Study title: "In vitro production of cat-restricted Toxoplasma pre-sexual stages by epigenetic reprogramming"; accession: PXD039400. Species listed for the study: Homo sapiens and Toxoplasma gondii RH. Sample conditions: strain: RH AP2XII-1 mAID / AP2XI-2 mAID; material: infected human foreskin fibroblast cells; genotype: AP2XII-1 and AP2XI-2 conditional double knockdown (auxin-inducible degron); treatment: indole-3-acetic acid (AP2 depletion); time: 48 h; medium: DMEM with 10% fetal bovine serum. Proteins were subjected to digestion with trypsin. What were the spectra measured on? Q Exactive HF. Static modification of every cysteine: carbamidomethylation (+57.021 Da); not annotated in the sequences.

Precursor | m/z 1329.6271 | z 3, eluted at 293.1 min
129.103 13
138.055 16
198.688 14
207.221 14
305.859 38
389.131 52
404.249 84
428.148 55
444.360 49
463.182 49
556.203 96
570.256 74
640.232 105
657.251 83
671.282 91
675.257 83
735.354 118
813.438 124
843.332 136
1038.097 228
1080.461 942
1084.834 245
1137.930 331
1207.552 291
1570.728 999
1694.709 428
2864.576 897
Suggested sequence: TGDDGQTWSLTLTEEDLPLKDTPFFVGCQSEDSVAK (low, 60%)
Ions assigned: 129.103 [y(1)-H2O], 389.131 [b(4)], 404.249 [y(4)], 428.148 [b(5)-H2O], 556.203 [b(6)-H2O], 657.251 [b(7)-H2O], 675.257 [b(7)], 735.354 [y(7)], 843.332 [b(8)-H2O], 1080.461 [y(10)], 1570.728 [y(14)]